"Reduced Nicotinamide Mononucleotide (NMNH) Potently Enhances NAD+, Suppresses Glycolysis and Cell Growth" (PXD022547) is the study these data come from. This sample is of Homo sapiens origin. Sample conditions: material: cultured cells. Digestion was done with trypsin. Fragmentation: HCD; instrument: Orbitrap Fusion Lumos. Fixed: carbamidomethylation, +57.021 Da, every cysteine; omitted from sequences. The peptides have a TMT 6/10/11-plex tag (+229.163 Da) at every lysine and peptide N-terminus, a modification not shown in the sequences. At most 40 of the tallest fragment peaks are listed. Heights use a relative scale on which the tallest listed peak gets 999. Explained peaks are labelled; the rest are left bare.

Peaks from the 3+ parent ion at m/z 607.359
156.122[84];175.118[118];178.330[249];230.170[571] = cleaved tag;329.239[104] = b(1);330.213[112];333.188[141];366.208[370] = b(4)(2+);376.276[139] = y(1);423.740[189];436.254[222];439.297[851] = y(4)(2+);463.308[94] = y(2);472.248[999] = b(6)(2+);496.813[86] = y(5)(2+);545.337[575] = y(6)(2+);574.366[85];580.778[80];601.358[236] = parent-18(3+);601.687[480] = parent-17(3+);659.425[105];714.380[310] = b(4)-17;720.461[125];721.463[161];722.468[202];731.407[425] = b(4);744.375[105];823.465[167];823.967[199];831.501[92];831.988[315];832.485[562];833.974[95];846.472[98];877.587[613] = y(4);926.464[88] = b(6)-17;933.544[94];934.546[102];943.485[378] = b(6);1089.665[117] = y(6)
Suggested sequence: VMRDPN(deam)GKSK 0.99
Formula: C70[13C]12H141N18[15N]3O22S | Explained intensity: 63% | Backbone bonds with an ion: 6 of 9 | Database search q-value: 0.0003 | Neutral mass: 1819.055 Da | Residues whose order the peaks leave open: M2-D4, G7-K8